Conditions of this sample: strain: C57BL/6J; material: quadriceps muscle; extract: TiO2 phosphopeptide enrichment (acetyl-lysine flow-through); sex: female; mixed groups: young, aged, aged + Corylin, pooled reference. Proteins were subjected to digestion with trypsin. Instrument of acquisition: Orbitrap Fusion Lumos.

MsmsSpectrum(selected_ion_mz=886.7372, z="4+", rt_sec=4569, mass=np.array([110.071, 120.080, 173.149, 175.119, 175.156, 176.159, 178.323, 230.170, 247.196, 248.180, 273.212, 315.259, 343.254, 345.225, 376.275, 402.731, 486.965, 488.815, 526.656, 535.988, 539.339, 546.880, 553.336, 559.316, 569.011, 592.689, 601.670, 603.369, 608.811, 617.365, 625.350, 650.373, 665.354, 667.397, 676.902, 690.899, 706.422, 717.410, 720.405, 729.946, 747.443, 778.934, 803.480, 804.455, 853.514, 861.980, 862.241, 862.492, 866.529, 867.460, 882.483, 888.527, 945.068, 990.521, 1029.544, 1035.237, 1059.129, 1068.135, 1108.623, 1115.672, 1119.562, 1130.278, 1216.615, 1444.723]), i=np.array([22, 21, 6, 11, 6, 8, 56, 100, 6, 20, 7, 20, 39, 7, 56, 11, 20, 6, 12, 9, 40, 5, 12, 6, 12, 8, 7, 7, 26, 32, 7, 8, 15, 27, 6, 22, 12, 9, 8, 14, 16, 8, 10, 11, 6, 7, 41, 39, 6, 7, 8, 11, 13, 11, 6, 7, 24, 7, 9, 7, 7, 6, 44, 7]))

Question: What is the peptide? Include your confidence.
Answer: [TMT6plex]-IPLIK[TMT6plex]S[Phospho]HNDFVAILDLPEGEHQYK[TMT6plex] (firm)

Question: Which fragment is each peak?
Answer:
y1	376.28
y2	539.34
y3	667.40
y4	804.46
y4(2+)	402.73
y6	990.52
y7	1119.56
y8	1216.62
y8(2+)	608.81
y9(2+)	665.35
y10	1444.72
b1	343.25
b9(2+)	778.93
b11(3+)	601.67
b12(3+)	625.35
y3-NH3	650.37
b6-H3PO4(2+)	546.88
b9-H3PO4(2+)	729.95
b10-H3PO4(2+)	803.48
b12-H3PO4(2+)	888.53
b13-H3PO4(2+)	945.07
b15-H3PO4(2+)	1059.13
b16-H3PO4(2+)	1115.67
a1	315.26
p-H3PO4(4+)	862.24
p-NH3(4+)	882.48
Imm-H	110.07
Imm-F	120.08
whole tag	230.17
p-H3PO4(4+) M+1	862.49

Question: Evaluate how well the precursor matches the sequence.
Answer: A theoretical m/z of 886.7359 puts the error at +1.4 ppm.